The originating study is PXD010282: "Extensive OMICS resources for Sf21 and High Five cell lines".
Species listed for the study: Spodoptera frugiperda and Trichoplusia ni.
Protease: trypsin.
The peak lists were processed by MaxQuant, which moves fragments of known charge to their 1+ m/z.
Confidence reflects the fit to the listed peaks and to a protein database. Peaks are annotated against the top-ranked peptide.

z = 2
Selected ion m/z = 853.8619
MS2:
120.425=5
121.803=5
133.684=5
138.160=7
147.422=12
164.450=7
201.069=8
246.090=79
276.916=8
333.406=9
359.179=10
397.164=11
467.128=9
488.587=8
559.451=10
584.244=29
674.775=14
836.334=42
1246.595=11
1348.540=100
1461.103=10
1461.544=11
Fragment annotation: 1348.540 = y11, 674.775 = y11²⁺, 246.090 = b2, 359.179 = b3
Best candidate: MNLPSC[+57.0215]DSSYQNYK
Probability correct: 0.60